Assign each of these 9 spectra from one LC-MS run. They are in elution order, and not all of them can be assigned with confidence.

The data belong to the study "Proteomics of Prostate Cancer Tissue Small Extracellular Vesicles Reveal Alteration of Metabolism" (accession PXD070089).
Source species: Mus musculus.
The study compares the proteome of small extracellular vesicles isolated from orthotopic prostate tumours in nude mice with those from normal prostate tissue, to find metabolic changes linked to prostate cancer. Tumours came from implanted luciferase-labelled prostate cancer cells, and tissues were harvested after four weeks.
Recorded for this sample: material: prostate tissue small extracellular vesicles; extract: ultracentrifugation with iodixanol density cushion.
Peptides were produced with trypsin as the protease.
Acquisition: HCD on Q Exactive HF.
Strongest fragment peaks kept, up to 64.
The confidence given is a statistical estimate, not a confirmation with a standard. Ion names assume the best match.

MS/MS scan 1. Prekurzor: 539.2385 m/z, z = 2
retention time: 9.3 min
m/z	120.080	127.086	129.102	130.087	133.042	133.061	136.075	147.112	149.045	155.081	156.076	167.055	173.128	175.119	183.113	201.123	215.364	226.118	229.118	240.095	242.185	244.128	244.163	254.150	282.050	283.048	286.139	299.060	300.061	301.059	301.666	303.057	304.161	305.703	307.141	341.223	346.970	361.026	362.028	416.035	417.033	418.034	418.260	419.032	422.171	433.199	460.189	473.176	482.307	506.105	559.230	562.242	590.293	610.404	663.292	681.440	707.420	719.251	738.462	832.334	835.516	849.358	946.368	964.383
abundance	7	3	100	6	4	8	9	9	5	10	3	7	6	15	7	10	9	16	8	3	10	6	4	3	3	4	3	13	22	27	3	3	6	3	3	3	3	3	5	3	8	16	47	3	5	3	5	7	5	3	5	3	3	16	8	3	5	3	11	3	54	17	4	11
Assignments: y1 +R at 175.119, y2 +E at 304.161, y3 +E at 433.199, y4 +E at 562.242, y5 +T at 663.292, y7 +GE at 849.358, y8 +D at 964.383, b2 +LD at 229.118, b3 +G at 286.139, y7-17 at 832.334, y8-18 at 946.368, a2 at 201.123
What it could be:
* LDGETEEER | 90%
Explained intensity: 15%; Backbone bonds with an ion: 8 of 8; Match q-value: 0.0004; Order taken from the database: none

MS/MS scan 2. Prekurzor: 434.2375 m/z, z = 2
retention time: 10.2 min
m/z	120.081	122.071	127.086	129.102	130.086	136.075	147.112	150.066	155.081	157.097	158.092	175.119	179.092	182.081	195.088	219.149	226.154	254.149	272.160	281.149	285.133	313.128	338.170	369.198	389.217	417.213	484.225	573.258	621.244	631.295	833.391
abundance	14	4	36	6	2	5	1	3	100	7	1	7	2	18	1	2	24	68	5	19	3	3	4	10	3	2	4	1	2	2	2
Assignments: no assignments
What it could be: no reliable match

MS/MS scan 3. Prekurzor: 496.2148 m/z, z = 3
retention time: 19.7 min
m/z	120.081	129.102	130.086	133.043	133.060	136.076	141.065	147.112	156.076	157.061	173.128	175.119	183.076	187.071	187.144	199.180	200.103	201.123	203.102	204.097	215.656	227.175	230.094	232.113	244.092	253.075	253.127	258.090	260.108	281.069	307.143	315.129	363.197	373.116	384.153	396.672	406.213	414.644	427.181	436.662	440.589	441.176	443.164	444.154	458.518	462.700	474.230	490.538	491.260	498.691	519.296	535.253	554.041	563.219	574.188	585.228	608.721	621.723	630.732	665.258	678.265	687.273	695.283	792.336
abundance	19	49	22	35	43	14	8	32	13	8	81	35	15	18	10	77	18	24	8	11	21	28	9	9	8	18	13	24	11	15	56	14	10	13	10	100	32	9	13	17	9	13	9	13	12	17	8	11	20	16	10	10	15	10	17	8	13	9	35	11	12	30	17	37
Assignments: y1 +R at 175.119, y3 +TS at 363.197, y4 +Q at 491.260, y9(2+) at 574.188, y10(2+) +I at 630.732, y11(2+) +L at 687.273, y11(3+) at 458.518, b2 +IL at 227.175, y4-17 at 474.230, y10-18(2+) at 621.723, y11-18(2+) at 678.265, a2 at 199.180, precursor-17(3+) at 490.538, immonium C(cam) at 133.043
What it could be:
* ILIC[Carbamidomethyl]DNNDQTSR and a calcium ion in place of two protons (+37.947 Da), position not fixed by the fragments | 90%

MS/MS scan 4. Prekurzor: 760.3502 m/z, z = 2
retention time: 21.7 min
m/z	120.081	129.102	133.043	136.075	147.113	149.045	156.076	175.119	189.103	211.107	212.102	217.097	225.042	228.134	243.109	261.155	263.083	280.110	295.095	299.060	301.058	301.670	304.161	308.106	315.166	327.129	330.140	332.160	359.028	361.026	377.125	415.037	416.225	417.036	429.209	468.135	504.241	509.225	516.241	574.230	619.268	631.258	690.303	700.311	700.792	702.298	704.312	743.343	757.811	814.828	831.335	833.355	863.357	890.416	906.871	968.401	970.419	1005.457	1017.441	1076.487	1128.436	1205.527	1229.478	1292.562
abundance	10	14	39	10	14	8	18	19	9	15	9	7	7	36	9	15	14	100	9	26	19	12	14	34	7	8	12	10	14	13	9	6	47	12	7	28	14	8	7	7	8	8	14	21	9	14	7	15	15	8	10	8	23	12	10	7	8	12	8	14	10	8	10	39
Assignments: y1 +R at 175.119, y2 +E at 304.161, y4 +AE at 504.241, y5 +D at 619.268, y6 +A at 690.303, y8 +SL at 890.416, y9 +D at 1005.457, y10 +A at 1076.487, y11 +E at 1205.527, y12 +S at 1292.562, b2 +VQ at 228.134, b3 +S at 315.166, y13-17(2+) at 702.298, b2-17 at 211.107
What it could be:
* VQSEADSLADAEER | 99%
Explained intensity: 23%; Backbone bonds with an ion: 10 of 13; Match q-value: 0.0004; Order taken from the database: V1-Q2, S7-L8, A11-E12

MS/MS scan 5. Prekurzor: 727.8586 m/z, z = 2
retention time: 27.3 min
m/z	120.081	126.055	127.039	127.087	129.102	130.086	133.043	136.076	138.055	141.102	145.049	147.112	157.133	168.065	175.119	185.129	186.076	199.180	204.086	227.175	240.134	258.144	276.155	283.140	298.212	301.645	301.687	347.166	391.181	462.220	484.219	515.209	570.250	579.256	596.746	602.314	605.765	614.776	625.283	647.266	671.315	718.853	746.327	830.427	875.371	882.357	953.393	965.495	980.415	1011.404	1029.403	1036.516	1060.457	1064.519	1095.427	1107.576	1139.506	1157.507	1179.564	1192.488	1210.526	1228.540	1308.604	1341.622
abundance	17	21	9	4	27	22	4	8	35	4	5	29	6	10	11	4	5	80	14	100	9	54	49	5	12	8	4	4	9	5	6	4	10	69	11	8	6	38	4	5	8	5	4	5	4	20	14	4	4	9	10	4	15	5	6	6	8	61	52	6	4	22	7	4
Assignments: y1 +K at 147.112, y2 +E at 276.155, y3 +D at 391.181, y4 +A at 462.220, y5 +Y at 625.283, y7 +E[Cation:Na]V at 875.371, y9 +GQ at 1060.457, y10 +P at 1157.507, y10(2+) at 579.256, y11 +A at 1228.540, y11(2+) at 614.776, y12 +L at 1341.622, y12(2+) at 671.315, b2 +LL at 227.175, b3 +A at 298.212, b8 at 830.427, b11 +YAD at 1179.564, b12 +E at 1308.604, y1-18 at 129.102, y1-17 at 130.086, y2-18 at 258.144, y10-18 at 1139.506, y10-18(2+) at 570.250, y11-18 at 1210.526, y11-18(2+) at 605.765, a2 at 199.180, precursor-18(2+) at 718.853, int. LA-28 at 157.133, int. LA at 185.129, int. PGQ at 283.140, immonium Y at 136.076
What it could be:
* LLAPGQEVYADEK with a sodium ion in place of a proton (+21.982 Da) (unlocalised) | 90%

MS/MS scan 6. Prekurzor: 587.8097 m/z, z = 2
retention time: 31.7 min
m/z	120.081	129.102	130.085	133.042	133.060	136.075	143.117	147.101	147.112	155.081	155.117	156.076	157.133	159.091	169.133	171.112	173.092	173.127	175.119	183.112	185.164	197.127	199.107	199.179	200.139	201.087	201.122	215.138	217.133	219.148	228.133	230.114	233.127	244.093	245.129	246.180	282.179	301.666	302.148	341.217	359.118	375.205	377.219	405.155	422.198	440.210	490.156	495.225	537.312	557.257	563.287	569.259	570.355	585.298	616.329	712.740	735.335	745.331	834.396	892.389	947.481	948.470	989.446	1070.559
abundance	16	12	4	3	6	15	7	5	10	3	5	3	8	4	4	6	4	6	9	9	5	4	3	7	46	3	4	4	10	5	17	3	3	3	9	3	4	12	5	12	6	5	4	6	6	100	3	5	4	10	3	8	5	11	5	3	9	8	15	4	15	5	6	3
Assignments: y1 +K at 147.112, y2 +V at 246.180, y3 +M at 377.219, y5 +GE at 563.287, y6 +D[Carbamidomethyl] at 735.335, y7 +V at 834.396, y8 +L at 947.481, b2 +NL at 228.133, b3 +L at 341.217, y1-18 at 129.102, y1-17 at 130.085, a2 at 200.139, int. D[Carbamidomethyl]GE at 359.118, int. D[Carbamidomethyl]GEM at 490.156
What it could be:
* NLLVD[Carbamidomethyl]GEMVK | 45%
* NLLVDGE[Carbamidomethyl]MVK | 25%

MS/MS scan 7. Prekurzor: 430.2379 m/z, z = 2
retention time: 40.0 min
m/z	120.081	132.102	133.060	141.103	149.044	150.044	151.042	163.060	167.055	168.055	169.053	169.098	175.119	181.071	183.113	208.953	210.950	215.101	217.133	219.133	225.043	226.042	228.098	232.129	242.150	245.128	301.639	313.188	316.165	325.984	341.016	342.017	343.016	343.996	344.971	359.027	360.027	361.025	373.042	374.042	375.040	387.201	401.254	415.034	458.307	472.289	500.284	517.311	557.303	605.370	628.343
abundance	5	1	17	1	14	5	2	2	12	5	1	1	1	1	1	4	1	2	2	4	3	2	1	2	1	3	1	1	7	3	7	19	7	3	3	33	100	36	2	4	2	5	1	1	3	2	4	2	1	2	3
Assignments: y1 +N at 133.060, y2 +V at 232.129, b2 +AP at 169.098, b3 +F at 316.165, b4 +A at 387.201, b5 +L at 500.284, b6 +Q at 628.343, y2-17 at 215.101, a2 at 141.103, a5 at 472.289, immonium F at 120.081
What it could be:
* APFALQVN | 80%

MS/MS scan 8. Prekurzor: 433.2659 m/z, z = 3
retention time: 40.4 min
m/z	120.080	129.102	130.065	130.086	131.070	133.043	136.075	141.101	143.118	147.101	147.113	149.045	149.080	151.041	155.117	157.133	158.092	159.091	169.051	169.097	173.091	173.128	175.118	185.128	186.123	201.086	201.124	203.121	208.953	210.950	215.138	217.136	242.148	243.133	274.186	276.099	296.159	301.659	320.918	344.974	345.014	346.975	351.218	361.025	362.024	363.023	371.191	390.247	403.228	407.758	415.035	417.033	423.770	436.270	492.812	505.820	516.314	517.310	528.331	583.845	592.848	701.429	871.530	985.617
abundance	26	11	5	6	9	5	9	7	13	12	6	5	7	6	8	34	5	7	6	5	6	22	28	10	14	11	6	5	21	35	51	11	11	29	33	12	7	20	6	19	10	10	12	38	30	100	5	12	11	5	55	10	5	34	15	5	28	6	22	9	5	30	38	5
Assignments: y1 +R at 175.118, y2 +V at 274.186, y3 +E at 403.228, y4 +L at 516.314, y5 +K[Carbamidomethyl] at 701.429, y5(2+) at 351.218, y6(2+) +I at 407.758, y7 +G at 871.530, y7(2+) at 436.270, y8(2+) +L at 492.812, y9(2+) +A at 528.331, y10(2+) +E at 592.848, b2 +LE at 243.133, y1-17 at 158.092, y10-18(2+) at 583.845, b3-18 at 296.159, a2 at 215.138, int. ALG at 242.148, int. EALG at 371.191
What it could be:
* LEALGIK[Carbamidomethyl]LEVR | 90%
Explained intensity: 36%; Backbone bonds with an ion: 10 of 10; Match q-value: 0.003; Order taken from the database: none

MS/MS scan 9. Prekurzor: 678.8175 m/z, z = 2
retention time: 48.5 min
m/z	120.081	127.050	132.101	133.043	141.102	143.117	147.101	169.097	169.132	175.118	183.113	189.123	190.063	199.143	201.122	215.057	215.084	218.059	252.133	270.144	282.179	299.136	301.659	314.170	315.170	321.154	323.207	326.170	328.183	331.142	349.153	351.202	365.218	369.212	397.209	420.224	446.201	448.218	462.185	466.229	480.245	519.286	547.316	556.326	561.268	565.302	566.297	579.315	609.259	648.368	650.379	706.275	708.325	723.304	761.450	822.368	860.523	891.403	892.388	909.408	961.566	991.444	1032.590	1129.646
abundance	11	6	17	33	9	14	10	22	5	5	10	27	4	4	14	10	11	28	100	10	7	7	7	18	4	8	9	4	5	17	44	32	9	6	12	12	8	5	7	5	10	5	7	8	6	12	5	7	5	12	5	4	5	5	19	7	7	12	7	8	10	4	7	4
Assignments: y1 +L at 132.101, y2 +G at 189.123, y3 +C[Carbamidomethyl] at 349.153, y4 +V at 448.218, b5 at 561.268, b6 +F at 708.325, b7 +N at 822.368, b8 +S at 909.408, y3-18 at 331.142, b8-18 at 891.403, b8-17 at 892.388, b9-17 at 991.444, a2 at 169.132, int. PSN at 299.136, int. PSNYFN at 723.304, immonium F at 120.081, immonium C(cam) at 133.043
What it could be:
* VPSNYFNSVC[Carbamidomethyl]GL | 99%
Explained intensity: 29%; Backbone bonds with an ion: 7 of 11; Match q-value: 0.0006; Order taken from the database: V1-Y5